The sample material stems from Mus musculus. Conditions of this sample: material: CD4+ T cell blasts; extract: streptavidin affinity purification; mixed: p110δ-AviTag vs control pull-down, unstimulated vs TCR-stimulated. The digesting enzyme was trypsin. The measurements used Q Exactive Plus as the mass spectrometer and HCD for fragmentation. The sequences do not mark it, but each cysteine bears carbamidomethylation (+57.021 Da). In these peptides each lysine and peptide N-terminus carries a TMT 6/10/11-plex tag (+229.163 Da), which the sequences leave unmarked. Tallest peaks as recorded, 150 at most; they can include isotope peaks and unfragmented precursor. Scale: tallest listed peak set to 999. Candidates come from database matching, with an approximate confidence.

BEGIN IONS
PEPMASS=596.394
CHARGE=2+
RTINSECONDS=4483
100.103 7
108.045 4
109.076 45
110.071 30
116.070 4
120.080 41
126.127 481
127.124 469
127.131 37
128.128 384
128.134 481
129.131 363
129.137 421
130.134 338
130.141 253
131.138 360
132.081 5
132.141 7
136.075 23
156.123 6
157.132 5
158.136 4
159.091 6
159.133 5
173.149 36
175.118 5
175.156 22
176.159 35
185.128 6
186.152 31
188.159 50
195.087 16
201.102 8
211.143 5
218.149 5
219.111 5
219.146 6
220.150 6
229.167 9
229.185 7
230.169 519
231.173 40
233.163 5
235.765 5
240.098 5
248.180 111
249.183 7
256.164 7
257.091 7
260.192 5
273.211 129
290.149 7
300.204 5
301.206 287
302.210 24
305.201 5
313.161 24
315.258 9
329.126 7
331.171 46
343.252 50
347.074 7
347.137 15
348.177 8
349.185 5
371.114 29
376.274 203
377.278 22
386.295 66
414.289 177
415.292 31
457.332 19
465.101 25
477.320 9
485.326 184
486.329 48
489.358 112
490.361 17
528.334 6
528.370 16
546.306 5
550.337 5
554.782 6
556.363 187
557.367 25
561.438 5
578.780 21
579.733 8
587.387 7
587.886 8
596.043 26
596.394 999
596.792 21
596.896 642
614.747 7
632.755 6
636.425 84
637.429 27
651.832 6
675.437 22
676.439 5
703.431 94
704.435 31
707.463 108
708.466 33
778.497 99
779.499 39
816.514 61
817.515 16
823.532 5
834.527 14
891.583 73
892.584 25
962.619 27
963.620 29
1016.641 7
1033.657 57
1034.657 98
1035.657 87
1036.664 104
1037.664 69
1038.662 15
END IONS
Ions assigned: 376.274 y1+, 489.358 y2+, 636.425 y3+, 707.463 y4+, 778.497 y5+, 891.583 y6+, 301.206 b1+, 414.289 b2+, 485.326 b3+, 556.363 b4+, 703.431 b5+, 816.514 b6+, 273.211 a1+, 386.295 a2+, 457.332 a3+, 528.370 a4+, 675.437 a5+, 587.387 precursor-H2O++, 587.886 precursor-NH3++, 596.394 precursor++, 157.132 LA-CO internal, 185.128 LA internal, 219.111 AF internal, 256.164 LAA internal, 290.149 AAF internal, 120.080 F immonium, 230.169 intact tag, 126.127 tag reporter, 127.124 tag reporter, 127.131 tag reporter, 128.128 tag reporter, 128.134 tag reporter, 129.131 tag reporter, 129.137 tag reporter, 130.134 tag reporter, 130.141 tag reporter, 131.138 tag reporter, 132.141 tag reporter iso1, 231.173 intact tag iso1, 302.210 b1+ iso1, 377.278 y1+ iso1, 415.292 b2+ iso1, 486.329 b3+ iso1, 490.361 y2+ iso1, 557.367 b4+ iso1, 596.896 precursor++ iso1, 637.429 y3+ iso1, 676.439 a5+ iso1, 704.435 b5+ iso1, 708.466 y4+ iso1, 779.499 y5+ iso1, 817.515 b6+ iso1, 892.584 y6+ iso1
Rank 1: ALAAFLK
How sure: firm, 99%
PTMs: only the fixed ones | Formula: C52[13C]8H100N10[15N]2O12 | Cleavages seen: 6 of 6 | Taxon: Mus musculus | Measured neutral mass: 1190.773 Da